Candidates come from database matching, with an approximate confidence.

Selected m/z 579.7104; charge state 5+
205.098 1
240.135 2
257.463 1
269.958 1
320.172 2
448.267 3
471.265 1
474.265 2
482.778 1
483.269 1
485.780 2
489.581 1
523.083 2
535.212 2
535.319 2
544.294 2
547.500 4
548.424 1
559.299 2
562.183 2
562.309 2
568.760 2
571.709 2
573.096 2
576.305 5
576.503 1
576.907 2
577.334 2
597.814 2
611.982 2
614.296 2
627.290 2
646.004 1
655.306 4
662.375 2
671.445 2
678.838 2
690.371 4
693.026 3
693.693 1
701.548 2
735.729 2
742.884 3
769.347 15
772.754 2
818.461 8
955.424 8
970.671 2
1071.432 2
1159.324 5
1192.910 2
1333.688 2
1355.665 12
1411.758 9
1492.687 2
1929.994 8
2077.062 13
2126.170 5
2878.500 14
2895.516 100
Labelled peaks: 320.172 -> b2; 448.267 -> b3; 474.265 -> b7-H2O 2+; 483.269 -> b7 2+; 544.294 -> b4-H2O; 562.309 -> b4; 576.305 -> precursor-NH3 5+; 576.503 -> precursor-NH3 5+ isotope; 614.296 -> y10 2+; 655.306 -> y5; 662.375 -> a5; 690.371 -> b5; 693.026 -> y18 3+; 735.729 -> y19 3+; 769.347 -> y6; 818.461 -> b6; 955.424 -> y7; 1355.665 -> y11; 1411.758 -> b12; 1929.994 -> y17; 2077.062 -> y18; 2126.170 -> b18
Ranked matches:
* RYKNQKFGFGGKKKGSKWNTRESY, probability 99%
Mods: none
Monoisotopic mass: 2893.5100 Da
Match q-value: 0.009
Organism: Homo sapiens
Neutral mass: 2893.516 Da
Residues whose order the peaks leave open: R1-Y2, G8-K12, G15-K17, T20-Y24

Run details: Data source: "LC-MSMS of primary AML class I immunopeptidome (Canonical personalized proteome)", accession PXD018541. The sample was sourced from Homo sapiens. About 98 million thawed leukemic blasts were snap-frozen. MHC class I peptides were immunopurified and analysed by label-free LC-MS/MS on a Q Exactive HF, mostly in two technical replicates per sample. The spectra come from peptides that were not subjected to protease digestion. The mass spectrometer used for acquisition was Q Exactive HF.